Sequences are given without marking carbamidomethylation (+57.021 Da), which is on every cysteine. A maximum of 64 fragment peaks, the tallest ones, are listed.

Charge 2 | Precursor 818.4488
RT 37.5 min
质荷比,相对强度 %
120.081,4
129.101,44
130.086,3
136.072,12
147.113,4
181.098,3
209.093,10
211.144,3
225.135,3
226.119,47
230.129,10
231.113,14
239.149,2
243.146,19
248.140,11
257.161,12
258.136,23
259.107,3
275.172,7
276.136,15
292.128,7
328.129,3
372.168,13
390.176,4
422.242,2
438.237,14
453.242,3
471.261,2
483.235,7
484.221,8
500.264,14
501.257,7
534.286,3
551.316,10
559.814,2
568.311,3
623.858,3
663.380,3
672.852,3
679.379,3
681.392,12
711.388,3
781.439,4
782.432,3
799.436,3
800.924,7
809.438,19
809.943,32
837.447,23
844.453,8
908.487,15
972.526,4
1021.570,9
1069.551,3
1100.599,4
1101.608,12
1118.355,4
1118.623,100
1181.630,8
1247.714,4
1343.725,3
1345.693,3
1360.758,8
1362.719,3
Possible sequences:
1. QFNKPLAGTQLYQK (confidence 0.99)
Modifications: none | Calculated mass: 1634.8780 Da | Share of listed intensity explained: 69% | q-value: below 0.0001 | From protein: glutaryl-CoA dehydrogenase (ETF) (BruAb1_1091, Q57D52) | Position in protein: 280-293
Identified fragments: y1 at 147.113 | y2 at 275.172 | y3 at 438.237 | y4 at 551.316 | y5 at 679.379 | y7 at 837.447 | y8 at 908.487 | y9 at 1021.570 | y10 at 1118.623 | y10(2+) at 559.814 | y11(2+) at 623.858 | y12 at 1360.758 | b2 at 276.136 | b3 at 390.176 | b7 at 799.436 | y1-18 at 129.101 | y1-17 at 130.086 | y2-18 at 257.161 | y4-17 at 534.286 | y10-18 at 1100.599 | y10-17 at 1101.608 | b2-17 at 259.107 | b3-18 at 372.168 | b4-18 at 500.264 | b6-17 at 711.388 | b7-18 at 781.439 | b7-17 at 782.432 | b11-17 at 1181.630 | b12-18 at 1343.725 | b12-17(2+) at 672.852 | a2 at 248.140 | precursor-18(2+) at 809.438 | precursor-17(2+) at 809.943 | int(PL) at 211.144 | int(NK) at 243.146 | int(YQ) at 292.128 | int(PLAGTQ) at 568.311 | imm F at 120.081

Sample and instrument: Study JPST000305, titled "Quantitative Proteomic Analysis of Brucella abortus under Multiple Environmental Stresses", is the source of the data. The biological material was derived from Brucella abortus. Experimental condition: strain: 104-M; material: cells. Enzyme: trypsin. Instrument of acquisition: Q Exactive.